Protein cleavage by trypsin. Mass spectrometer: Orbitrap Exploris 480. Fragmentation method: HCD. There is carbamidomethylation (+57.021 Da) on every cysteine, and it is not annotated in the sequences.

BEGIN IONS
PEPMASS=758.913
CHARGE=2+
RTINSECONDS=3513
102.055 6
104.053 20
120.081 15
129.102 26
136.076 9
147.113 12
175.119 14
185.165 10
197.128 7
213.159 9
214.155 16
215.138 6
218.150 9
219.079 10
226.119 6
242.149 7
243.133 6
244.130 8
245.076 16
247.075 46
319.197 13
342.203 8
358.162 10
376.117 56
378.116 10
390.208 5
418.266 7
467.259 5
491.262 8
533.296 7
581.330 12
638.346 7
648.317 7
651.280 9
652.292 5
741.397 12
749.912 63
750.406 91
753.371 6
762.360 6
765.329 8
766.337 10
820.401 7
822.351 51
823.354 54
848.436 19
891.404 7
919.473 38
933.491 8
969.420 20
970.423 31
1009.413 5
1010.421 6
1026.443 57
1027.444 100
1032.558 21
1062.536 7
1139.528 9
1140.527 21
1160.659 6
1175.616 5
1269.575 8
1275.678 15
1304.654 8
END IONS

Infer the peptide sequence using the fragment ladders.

The precursor appears at m/z 758.913 with charge 2+; its neutral mass is 1515.811 Da.

y series, reading in from the C-terminus, initial value water plus a proton (19.018):
y1 147.113: +128.095 = K
y2 218.150: +71.037 = A
y3 319.197: +101.047 = T
y4 418.266: +99.069 = V
y5 533.296: +115.030 = D
y6 648.317: +115.021 = D
y8 848.436: +200.119 = perhaps L/I + S, or T + V (order unknown)
y9 919.473: +71.037 = A
y10 1032.558: +113.085 = L/I
y11 1160.659: +128.101 = K
y12 1275.678: +115.019 = D
Subtracting the last y ion from MH+: 241.14 = perhaps L/I + Q (order unknown)

What the steps support is <241.14>DKLA<200.119>DDVTAK; they leave the rest open. L is written for L/I.

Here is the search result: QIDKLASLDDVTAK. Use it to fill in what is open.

241.14 Da is QI, whose residues add up to 241.143.
200.119 Da is SL, whose residues add up to 200.116.
The whole peptide comes to 1515.814 Da, against 1515.811 measured.

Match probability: 99%
Ions assigned: 750.406 [parent-NH3++], 749.912 [parent-H2O++], 919.473 [y9+], 129.102 [y1-H2O+], 1032.558 [y10+], 848.436 [y8+], 214.155 [a2+], 1275.678 [y12+], 319.197 [y3+], 147.113 [y1+], 581.330 [b5-NH3+], 218.150 [y2+], 533.296 [y5+], 418.266 [y4+], 242.149 [b2+], 638.346 [y12++], 648.317 [y6+], 1160.659 [y11+], 467.259 [b4-H2O+]
Probable co-eluting peptide: MDELGFGNCTNTR, charge 2, m/z 757.82; its peaks: 175.119 [y1+], 247.075 [b2+], 376.117 [b3+], 390.208 [y3+], 765.329 [y6+], 822.351 [y7+], 969.420 [y8+], 1026.443 [y9+], 1139.528 [y10+]